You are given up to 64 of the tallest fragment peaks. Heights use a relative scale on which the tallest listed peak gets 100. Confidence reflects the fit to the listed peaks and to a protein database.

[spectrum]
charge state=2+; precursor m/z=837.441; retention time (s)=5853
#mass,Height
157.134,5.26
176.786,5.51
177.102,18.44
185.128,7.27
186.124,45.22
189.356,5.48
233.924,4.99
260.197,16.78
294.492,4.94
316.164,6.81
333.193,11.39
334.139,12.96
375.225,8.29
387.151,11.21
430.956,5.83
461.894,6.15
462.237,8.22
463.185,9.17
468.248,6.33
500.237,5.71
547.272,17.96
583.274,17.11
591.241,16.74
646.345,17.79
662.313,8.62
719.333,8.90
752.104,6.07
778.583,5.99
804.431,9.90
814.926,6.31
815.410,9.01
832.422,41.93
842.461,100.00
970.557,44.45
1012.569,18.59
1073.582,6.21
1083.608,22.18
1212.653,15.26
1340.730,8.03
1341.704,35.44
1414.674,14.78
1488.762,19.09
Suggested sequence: [+57.0215]-KFEEAGIPVVGDDIK
Confidence in the match: fair, 80%
Next best: K[+57.0215]FEEAGIPVVGDDIK [speculative, 10%]
Positional isomers that this scan does not fully resolve.
What each peak is for the leading candidate: b1 at 186.124; y2 at 260.197; b2-NH3 at 316.164; b2 at 333.193; y3 at 375.225; int EEAG at 387.151; b3 at 462.237; int PVVGD at 468.248; y5 at 547.272; int PVVGDD at 583.274; y6 at 646.345; b5 at 662.313; b6 at 719.333; a7 at 804.431; b7 at 832.422; y8 at 842.461; y10 at 1012.569; y11 at 1083.608; y12 at 1212.653; y13 at 1341.704; b13 at 1414.674; y14 at 1488.762

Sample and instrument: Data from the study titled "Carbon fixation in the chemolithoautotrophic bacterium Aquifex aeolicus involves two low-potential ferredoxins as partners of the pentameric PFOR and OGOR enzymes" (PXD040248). The biological material was derived from Aquifex aeolicus. The sample: strain: VF5; material: cells; medium: SME mineral medium with H2/CO2 and thiosulfate; time: late exponential phase; extract: soluble fraction. Digested with trypsin. Acquisition: HCD on Q Exactive.